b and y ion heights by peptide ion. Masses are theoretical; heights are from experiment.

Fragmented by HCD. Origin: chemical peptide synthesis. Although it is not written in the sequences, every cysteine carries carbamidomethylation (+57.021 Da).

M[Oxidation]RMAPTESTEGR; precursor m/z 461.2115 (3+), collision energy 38
ion at 175.119, 0.190 "y1"
ion at 181.095, 0.060 "y3++"
ion at 218.096, 0.200 "b3++"
ion at 231.619, 0.030 "y4++"
ion at 232.140, 0.660 "y2"
ion at 253.614, 0.120 "b4++"
ion at 302.141, 0.120 "b5++"
ion at 304.144, 0.020 "b2"
ion at 352.665, 0.040 "b6++"
ion at 361.183, 0.350 "y3"
ion at 435.184, 0.260 "b3"
ion at 462.231, 0.420 "y4"
ion at 506.221, 0.790 "b4"
ion at 549.263, 1.000 "y5"
ion at 678.305, 0.350 "y6"
ion at 704.322, 0.120 "b6"
ion at 779.353, 0.170 "y7"
ion at 833.364, 0.050 "b7"
ion at 876.406, 0.020 "y8"

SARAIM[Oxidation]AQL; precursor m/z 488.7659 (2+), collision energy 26
ion at 132.102, 0.190 "y1"
ion at 159.076, 0.030 "b2"
ion at 250.153, 0.020 "b5++"
ion at 260.160, 0.120 "y2"
ion at 315.178, 0.090 "b3"
ion at 323.671, 0.650 "b6++"
ion at 331.198, 0.050 "y3"
ion at 359.189, 0.630 "b7++"
ion at 386.215, 0.050 "b4"
ion at 423.219, 0.320 "b8++"
ion at 478.233, 0.040 "y4"
ion at 499.299, 0.440 "b5"
ion at 646.334, 1.000 "b6"
ion at 717.371, 0.650 "b7"
ion at 818.455, 0.020 "y7"
ion at 845.430, 0.420 "b8"

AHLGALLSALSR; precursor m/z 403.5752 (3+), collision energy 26
ion at 175.119, 0.070 "y1"
ion at 188.121, 0.020 "y3++"
ion at 209.103, 0.140 "b2"
ion at 223.640, 0.010 "y4++"
ion at 262.151, 0.160 "y2"
ion at 267.156, 0.040 "y5++"
ion at 322.187, 0.080 "b3"
ion at 375.235, 0.420 "y3"
ion at 379.209, 0.050 "b4"
ion at 382.227, 0.010 "b8++"
ion at 446.272, 0.340 "y4"
ion at 450.246, 0.380 "b5"
ion at 533.304, 1.000 "y5"
ion at 563.330, 0.740 "b6"
ion at 646.388, 0.090 "y6"
ion at 676.414, 0.110 "b7"
ion at 763.446, 0.020 "b8"

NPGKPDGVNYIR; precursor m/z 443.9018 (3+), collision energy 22
ion at 175.119, 0.048 "y1"
ion at 212.103, 0.048 "b2"
ion at 226.137, 0.032 "y3++"
ion at 283.158, 0.254 "y4++"
ion at 288.203, 0.159 "y2"
ion at 332.692, 0.032 "y5++"
ion at 383.198, 0.048 "b8++"
ion at 451.266, 0.317 "y3"
ion at 467.243, 0.349 "y8++"
ion at 531.291, 0.032 "y9++"
ion at 559.801, 0.429 "y10++"
ion at 565.309, 1.000 "y4"
ion at 608.328, 0.445 "y11++"
ion at 666.321, 0.032 "b7"
ion at 721.399, 0.048 "y6"
ion at 765.389, 0.032 "b8"
ion at 933.479, 0.079 "y8"

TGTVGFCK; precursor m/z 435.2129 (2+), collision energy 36
ion at 147.113, 0.130 "y1"
ion at 159.076, 0.380 "b2"
ion at 260.124, 0.130 "b3"
ion at 305.655, 0.020 "y5++"
ion at 307.143, 1.000 "y2"
ion at 454.212, 0.200 "y3"
ion at 511.233, 0.890 "y4"
ion at 610.302, 0.260 "y5"
ion at 711.349, 0.070 "y6"
ion at 768.371, 0.080 "y7"